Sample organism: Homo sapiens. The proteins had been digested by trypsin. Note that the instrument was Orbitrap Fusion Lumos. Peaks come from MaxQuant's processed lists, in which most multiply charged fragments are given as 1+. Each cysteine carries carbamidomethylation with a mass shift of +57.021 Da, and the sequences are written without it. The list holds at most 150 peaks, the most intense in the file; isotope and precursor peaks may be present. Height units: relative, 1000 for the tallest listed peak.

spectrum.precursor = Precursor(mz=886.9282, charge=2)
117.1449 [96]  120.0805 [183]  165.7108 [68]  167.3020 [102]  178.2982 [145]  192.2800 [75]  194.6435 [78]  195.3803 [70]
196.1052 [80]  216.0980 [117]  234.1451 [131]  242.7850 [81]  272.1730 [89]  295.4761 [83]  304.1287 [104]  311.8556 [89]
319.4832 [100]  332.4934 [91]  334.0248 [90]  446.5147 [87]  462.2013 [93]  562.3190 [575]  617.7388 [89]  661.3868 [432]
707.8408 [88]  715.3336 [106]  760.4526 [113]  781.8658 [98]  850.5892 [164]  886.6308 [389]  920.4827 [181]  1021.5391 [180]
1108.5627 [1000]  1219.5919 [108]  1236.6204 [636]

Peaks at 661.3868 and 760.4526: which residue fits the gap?
Difference 99.0658, in line with valine (V) (residue mass 99.0684).

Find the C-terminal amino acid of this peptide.
That is lysine (K).

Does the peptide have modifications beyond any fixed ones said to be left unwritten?
None to report.

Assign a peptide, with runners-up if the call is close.
SSFSQQSTCVVTNLSK
Match confidence: confident, 99%

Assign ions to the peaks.
234.15 = y(2); 562.32 = y(5); 661.39 = y(6); 760.45 = y(7); 920.48 = y(8); 1021.54 = y(9); 1108.56 = y(10); 1236.62 = y(11); 1219.59 = y(11)-NH3; 304.13 = b(3)-H2O; 216.10 = internal SQ; 120.08 = F immonium

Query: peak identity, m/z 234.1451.
m/z 234.1451 corresponds to y(2), i.e. the last 2 residues (SK), charge 1+.

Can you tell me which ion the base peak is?
The identity of the m/z 1108.5627 peak is y(10): the last 10 residues (STCVVTNLSK), charge 1+.

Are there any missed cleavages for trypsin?
Count: 0.